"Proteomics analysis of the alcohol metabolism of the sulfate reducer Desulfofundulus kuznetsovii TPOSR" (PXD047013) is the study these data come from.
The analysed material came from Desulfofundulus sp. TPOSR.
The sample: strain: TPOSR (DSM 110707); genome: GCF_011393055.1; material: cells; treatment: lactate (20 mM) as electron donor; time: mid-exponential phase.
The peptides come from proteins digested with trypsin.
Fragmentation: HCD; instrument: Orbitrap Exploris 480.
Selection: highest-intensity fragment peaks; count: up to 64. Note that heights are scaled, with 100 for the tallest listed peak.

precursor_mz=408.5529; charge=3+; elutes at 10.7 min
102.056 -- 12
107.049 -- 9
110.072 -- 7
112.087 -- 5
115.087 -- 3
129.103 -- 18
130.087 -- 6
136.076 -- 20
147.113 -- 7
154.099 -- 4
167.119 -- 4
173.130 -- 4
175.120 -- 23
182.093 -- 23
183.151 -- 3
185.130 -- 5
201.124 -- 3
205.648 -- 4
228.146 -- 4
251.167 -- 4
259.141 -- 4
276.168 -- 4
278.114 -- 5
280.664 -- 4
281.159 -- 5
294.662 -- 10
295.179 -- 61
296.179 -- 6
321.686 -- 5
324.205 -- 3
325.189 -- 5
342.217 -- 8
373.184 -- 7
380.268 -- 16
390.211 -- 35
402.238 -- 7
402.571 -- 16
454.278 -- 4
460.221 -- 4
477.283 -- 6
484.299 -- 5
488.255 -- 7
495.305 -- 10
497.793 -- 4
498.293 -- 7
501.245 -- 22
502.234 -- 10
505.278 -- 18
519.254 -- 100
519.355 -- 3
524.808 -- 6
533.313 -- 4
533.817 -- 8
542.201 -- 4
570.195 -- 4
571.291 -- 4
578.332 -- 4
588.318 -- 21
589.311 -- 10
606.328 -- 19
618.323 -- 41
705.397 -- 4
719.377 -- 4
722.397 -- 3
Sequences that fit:
- KVNYTVENTR (very high, 99%)
Mods: none
Precursor mass error: +5.1 ppm
Share of listed intensity explained: 56%
Bond coverage: 7 of 9
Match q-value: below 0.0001
Source protein: DNA-directed RNA polymerase subunit alpha (rpoA, A0A1M6GAI9)
Observed mass: 1222.637 Da
Ions assigned: 102.056 (immonium E), 112.087 (immonium R-17), 136.076 (immonium Y), 173.130 (internal TV-28), 175.120 (y1), 201.124 (internal TV), 259.141 (y2-17), 276.168 (y2), 278.114 (internal NY), 294.662 (b5-18^2), 324.205 (b3-18), 325.189 (b3-17), 342.217 (b3), 373.184 (y3-17), 390.211 (y3), 477.283 (a4), 488.255 (b4-17), 501.245 (y4-18), 505.278 (b4), 519.254 (y4), 578.332 (a5), 588.318 (b5-18), 606.328 (b5), 618.323 (y5), 705.397 (b6), 719.377 (y6)